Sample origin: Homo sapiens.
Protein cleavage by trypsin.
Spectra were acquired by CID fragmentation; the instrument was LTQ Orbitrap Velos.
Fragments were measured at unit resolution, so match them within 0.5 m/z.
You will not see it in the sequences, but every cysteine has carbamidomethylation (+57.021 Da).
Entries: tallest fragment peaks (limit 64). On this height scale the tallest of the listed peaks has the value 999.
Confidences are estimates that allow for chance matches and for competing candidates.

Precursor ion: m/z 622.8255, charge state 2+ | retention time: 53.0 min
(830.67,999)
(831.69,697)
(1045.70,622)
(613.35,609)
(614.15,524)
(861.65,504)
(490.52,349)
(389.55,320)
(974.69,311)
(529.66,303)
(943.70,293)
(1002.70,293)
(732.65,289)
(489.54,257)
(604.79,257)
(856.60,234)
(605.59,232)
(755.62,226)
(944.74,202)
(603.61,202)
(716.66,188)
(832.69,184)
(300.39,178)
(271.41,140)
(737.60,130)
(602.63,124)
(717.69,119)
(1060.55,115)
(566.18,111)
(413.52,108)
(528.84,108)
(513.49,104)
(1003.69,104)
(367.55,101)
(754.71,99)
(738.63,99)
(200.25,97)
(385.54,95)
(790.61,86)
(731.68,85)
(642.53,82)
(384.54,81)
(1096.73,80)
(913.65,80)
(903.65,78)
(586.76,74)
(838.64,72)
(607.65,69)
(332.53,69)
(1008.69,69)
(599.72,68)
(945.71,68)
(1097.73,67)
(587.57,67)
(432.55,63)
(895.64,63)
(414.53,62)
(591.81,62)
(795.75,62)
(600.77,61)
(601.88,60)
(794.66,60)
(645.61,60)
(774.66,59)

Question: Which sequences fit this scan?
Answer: AQALEELTGFR(+10) (near certain, 99%)

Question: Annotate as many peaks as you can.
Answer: 332.53: y2; 389.55: y3; 490.52: y4; 603.61: y5; 732.65: y6; 861.65: y7; 974.69: y8; 1045.70: y9; 200.25: b2; 271.41: b3; 384.54: b4; 513.49: b5; 642.53: b6; 755.62: b7; 856.60: b8; 913.65: b9; 737.60: b7-H2O; 838.64: b8-H2O; 895.64: b9-H2O; 613.35: prec-H2O^2+

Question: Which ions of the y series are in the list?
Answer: y2, y3, y4, y5, y6, y7, y8 and y9.

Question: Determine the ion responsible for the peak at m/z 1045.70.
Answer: The annotation at m/z 1045.70 is y9, which stands for the last 9 residues (ALEELTGFR), charge 1+.

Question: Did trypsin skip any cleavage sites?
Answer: None.